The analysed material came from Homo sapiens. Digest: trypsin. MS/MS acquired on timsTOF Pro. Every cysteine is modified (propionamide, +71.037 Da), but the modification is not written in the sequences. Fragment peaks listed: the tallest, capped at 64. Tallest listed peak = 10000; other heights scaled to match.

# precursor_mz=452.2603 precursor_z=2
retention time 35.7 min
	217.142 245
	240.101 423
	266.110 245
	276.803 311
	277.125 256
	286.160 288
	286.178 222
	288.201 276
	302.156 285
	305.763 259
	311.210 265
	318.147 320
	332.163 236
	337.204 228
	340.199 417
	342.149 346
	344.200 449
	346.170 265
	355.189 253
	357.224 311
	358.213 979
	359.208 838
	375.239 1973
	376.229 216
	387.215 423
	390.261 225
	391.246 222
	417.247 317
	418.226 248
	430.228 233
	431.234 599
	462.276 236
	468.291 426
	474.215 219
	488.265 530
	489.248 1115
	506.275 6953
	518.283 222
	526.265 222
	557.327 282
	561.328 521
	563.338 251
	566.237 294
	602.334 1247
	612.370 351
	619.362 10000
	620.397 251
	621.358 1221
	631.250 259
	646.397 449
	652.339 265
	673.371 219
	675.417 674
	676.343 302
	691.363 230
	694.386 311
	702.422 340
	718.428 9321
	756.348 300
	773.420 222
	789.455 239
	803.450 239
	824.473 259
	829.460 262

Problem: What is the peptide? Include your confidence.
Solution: {"GQVIMSIR": 0.99}

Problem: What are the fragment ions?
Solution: y5 (619.362) | y6 (718.428) | y4 (506.275) | y3 (375.239) | y5-NH3 (602.334) | y4-NH3 (489.248) | y3-NH3 (358.213) | internal VIMS (431.234) | y4-H2O (488.265) | internal VIM (344.200) | y3-H2O (357.224) | y2 (288.201) | y7-NH3 (829.460) | internal IMS (332.163)

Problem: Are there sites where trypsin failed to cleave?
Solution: The peptide contains none.